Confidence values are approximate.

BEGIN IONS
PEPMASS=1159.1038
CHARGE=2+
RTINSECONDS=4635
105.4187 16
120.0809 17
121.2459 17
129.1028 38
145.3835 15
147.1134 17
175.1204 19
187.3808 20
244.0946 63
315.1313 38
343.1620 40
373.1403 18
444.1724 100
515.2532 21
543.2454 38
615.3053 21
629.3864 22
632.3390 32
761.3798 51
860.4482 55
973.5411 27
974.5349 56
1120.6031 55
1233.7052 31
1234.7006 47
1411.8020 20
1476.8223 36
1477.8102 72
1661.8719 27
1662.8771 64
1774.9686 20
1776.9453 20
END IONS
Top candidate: AENEVLGQGWLFLVENNEKK
Reliability: 0.99
Other contenders: none in contention
Elemental formula: C104H161N27O33; Precursor error: +7.8 ppm; Explained intensity: 63%; Bonds covered: 11 of 19; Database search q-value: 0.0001; From protein: Small ribosomal subunit protein mS42 (RSM26, P47141); Species: Saccharomyces cerevisiae; Precursor neutral mass: 2316.193 Da; Residues the ladder does not order: A1-N3, G7-W10, N16-K19
Assigned peaks: F immonium at 120.0809, y1-H2O at 129.1028, y1 at 147.1134, EN internal at 244.0946, b3 at 315.1313, NEV internal at 343.1620, b4 at 444.1724, b5 at 543.2454, y5-NH3 at 615.3053, y5 at 632.3390, y6 at 761.3798, y7 at 860.4482, y8 at 973.5411, y9 at 1120.6031, y10 at 1233.7052, y10 13C at 1234.7006, y14 at 1661.8719, y15 at 1774.9686

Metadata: organism=Saccharomyces cerevisiae. Sample conditions: material: mitochondria; genotype: fmp40 deletion; method: Orbitrap Exploris 480, DDA positive mode. Cleaved with trypsin. These are HCD spectra.